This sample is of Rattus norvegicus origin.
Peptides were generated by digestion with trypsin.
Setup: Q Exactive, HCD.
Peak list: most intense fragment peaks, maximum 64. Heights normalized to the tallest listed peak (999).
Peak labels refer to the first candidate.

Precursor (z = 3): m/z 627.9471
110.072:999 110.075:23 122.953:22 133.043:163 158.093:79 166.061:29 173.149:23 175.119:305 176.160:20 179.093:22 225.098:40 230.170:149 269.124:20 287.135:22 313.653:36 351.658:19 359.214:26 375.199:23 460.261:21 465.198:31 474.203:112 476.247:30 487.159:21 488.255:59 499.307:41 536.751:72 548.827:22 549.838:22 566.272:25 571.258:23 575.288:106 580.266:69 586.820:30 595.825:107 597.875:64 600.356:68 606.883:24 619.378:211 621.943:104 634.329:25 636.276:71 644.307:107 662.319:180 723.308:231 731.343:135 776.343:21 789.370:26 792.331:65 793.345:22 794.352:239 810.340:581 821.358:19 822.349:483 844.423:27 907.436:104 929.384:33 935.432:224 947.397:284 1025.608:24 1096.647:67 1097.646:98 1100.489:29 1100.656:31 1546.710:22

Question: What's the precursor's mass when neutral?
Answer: The m/z less the proton mass (1.00728), all multiplied by 3, is 1880.819 Da.

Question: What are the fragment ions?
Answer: y1 = 175.119, y3 = 375.199, y4 = 476.247, y5 = 636.276, y6 = 723.308, y7 = 810.340, y8 = 947.397, y8 2+ = 474.203, b1 = 359.214, b2 = 488.255, b3 = 575.288, b4 = 662.319, b5 = 822.349, b6 = 935.432, b7 2+ = 536.751, b8 2+ = 580.266, y1-NH3 = 158.093, y2-NH3 = 287.135, y7-H2O = 792.331, y8-H2O = 929.384, y8-H2O 2+ = 465.198, b4-H2O = 644.307, b8-H2O 2+ = 571.258, a2 = 460.261, a5 = 794.352, a6 = 907.436, p-H2O 3+ = 621.943, internal HS = 225.098, imm H = 110.072, imm C(cam) = 133.043, cleaved tag = 230.170

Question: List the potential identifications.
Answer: [+229.1629]-EESSC[+57.0215]IHSSC[+57.0215]TAER - 0.99

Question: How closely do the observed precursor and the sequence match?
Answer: Expected m/z 627.9471; deviation -0.1 ppm.

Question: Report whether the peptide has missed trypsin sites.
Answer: Count: 0.

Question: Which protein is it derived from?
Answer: Alpha-1-inhibitor 3 (A1i3, P14046), residues 425 to 438 (not unique: other genes encoding it, 2).